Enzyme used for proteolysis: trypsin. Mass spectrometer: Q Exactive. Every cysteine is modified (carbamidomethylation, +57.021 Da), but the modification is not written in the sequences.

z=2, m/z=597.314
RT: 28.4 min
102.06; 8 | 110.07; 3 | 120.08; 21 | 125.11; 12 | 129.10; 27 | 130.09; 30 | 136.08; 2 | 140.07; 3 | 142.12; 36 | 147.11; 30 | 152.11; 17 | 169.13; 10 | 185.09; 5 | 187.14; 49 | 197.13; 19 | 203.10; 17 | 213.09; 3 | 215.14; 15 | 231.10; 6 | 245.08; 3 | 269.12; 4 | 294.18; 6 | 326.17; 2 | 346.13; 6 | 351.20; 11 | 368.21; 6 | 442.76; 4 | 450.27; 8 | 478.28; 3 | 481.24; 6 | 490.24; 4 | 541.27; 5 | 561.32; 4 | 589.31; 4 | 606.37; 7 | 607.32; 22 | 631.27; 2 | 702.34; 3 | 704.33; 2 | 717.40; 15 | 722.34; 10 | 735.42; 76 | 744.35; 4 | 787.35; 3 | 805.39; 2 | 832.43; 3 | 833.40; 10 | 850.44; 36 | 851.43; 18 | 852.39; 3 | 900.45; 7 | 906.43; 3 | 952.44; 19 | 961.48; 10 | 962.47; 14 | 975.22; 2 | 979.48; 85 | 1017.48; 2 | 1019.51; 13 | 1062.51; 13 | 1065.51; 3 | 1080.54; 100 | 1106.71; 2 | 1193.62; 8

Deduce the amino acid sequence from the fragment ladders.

Given a precursor m/z of 597.314 and a charge of 2+, the neutral mass equals 1192.613 Da.

With water plus a proton (19.018) as the starting point, the y ladder from the C-terminus reads:
y1 147.11: +128.09 = K
y2 294.18: +147.07 = F
y3 351.20: +57.02 = G
y4 450.27: +99.07 = V
y5 606.37: +156.10 = R
y6 735.42: +129.05 = E
y7 850.44: +115.02 = D
y8 979.48: +129.04 = E
y9 1080.54: +101.06 = T
Last y -> MH+ (whole peptide): 113.08 = L/I

We read the b series from the N-terminus, starting from a proton (1.007):
b2 215.14: +214.13 = a gap that could be L/I + T
b 744.35: +529.21 = a gap, not read here
b 900.45: +156.10 = a gap that could be R, or G + V
Difference between MH+ less water and the last b ion: 275.16 = a gap that could be F + K

The matching peptide is LTEDERVGFK; 1192.609 Da is its calculated mass. The mass differences alone cannot distinguish L from I.

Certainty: 0.99
Interpreted peaks:
ion	m/z
y9	1080.54
y8	979.48
y6	735.42
a2	187.14
y7	850.44
y1	147.11
y1-NH3	130.09
y1-H2O	129.10
immonium F	120.08
b2-H2O	197.13
internal-TE-CO	203.10
b2	215.14
y6-H2O	717.40
y8-NH3	962.47
y3	351.20
y8-H2O	961.48
immonium E	102.06
y4	450.27
prec	1193.62
y5	606.37
b8	900.45
y8-H2O 2+	481.24
y6 2+	368.21
internal-TE	231.10
internal-TED	346.13
y2	294.18
y8 2+	490.24
b6	744.35
internal-ED	245.08
internal-TE-H2O	213.09
y7-H2O	832.43
b3-H2O	326.17